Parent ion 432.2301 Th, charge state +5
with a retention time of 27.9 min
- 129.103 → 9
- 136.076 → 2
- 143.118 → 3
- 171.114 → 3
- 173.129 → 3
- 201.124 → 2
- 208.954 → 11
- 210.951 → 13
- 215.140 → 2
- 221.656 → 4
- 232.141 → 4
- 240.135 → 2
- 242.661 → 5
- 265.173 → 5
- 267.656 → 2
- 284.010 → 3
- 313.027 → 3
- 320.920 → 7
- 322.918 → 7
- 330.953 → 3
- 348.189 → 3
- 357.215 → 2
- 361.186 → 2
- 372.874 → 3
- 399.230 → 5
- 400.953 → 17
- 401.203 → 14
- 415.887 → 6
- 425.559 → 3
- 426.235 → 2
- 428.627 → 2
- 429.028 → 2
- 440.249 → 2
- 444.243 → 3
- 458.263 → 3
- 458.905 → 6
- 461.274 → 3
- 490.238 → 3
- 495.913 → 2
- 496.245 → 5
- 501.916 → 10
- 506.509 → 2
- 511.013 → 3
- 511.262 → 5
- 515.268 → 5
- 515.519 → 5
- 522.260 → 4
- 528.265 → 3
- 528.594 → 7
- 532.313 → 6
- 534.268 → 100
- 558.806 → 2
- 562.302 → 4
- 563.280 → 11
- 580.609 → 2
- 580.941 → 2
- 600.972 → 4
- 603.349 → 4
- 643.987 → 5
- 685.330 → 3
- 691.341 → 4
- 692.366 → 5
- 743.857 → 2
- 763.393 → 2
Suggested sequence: VKELSPEEERRKWEEGR
Estimated confidence: secure
Modified residues: none; Elemental formula: C92H149N29O31; Monoisotopic mass: 2156.0974 Da; Precursor error: +7.7 ppm; Protein: Glycogenin-2 (GYG2, O15488); Residues: 464-480; Species: Homo sapiens; Stretches of unproven order: V1-K2, R10-E14, G16-R17
Ions assigned:
- int(LS-CO), 173.129
- int(LS), 201.124
- y(2)+, 232.141
- b(3)+, 357.215
- y(3)+, 361.186
- y(8)+++, 372.874
- y(9)+++, 415.887
- prec-H2O^5, 428.627
- int(KELS), 458.263
- y(10)+++, 458.905
- y(11)+++, 501.916
- y(12)+++, 534.268
- y(8)++, 558.806
- y(13)+++, 563.280
- y(14)+++, 600.972
- y(15)+++, 643.987
- y(11)-NH3++, 743.857

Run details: The sample derives from Homo sapiens. Proteolysis was carried out with trypsin. The method of fragmentation was HCD.